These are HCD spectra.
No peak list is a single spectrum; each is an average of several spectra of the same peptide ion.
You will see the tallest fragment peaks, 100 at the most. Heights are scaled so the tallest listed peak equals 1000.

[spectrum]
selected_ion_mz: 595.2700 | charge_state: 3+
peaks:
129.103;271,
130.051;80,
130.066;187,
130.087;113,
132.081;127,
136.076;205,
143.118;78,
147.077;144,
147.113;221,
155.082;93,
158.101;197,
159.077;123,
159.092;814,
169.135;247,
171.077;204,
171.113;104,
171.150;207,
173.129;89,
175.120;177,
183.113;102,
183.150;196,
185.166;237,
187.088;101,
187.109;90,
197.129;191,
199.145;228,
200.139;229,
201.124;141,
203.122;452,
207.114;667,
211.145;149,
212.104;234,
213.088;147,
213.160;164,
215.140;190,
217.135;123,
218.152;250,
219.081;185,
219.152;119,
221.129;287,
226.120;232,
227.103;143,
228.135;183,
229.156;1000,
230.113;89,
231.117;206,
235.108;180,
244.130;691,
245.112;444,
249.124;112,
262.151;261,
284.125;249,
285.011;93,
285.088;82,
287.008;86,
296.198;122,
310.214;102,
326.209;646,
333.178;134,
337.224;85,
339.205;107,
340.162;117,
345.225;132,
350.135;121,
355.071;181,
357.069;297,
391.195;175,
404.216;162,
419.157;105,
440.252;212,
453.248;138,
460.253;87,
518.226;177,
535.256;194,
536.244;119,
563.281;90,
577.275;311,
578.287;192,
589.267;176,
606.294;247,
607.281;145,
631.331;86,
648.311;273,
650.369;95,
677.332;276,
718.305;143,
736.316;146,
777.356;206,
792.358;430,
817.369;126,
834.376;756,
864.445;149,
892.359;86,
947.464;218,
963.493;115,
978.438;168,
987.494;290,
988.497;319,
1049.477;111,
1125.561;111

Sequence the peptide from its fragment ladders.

Precursor (3+) at m/z 595.2700: neutral mass 1782.788 Da.

y ladder, starting at 19.018 for water plus a proton, read from the C-terminus:
y1 147.113: +128.095 = K
y2 218.152: +71.039 = A
y3 333.178: +115.026 = D
y4 404.216: +71.038 = A
y5 535.256: +131.040 = M
y6 606.294: +71.038 = A
y7 677.332: +71.038 = A
y8 792.358: +115.026 = D
y9 978.438: +186.080 = W
y10 1049.477: +71.039 = A
Delta (MH+ - last y): 734.32 = a stretch that the mass alone does not identify

With a proton (1.007) as the starting point, the b ladder from the N-terminus reads:
b2 235.108: +234.101 = a gap that may be A + Y, or F + S, or H + P (this step gives no order)
b3 350.135: +115.027 = D
b? 607.281: +257.146 = a gap that may be E + K, or R + T (this step gives no order)

Joining the ladders at b 607.281 and y 1049.477: 128.04 = Q

That gives [234.101 Da]D[257.146 Da]QAWDAAMADAK; these steps do not settle the rest.

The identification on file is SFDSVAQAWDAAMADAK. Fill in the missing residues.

The gap of 234.101 is SF, calculated 234.100.
The gap of 257.146 is SVA, calculated 257.138.
Whole peptide: calculated 1782.788 Da, measured 1782.788.

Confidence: 99%
Explained peaks: [(129.103, "y_1-H2O"), (130.087, "y_1-NH3"), (147.113, "y_1"), (159.092, "immonium W"), (200.139, "y_2-H2O"), (201.124, "y_2-NH3"), (207.114, "a_2"), (218.152, "y_2"), (235.108, "b_2"), (333.178, "y_3"), (350.135, "b_3"), (404.216, "y_4"), (419.157, "b_4-H2O"), (518.226, "b_5-H2O"), (535.256, "y_5"), (589.267, "y_11++"), (606.294, "y_6"), (607.281, "b_6"), (677.332, "y_7"), (718.305, "b_7-NH3"), (792.358, "y_8"), (978.438, "y_9"), (1049.477, "y_10")]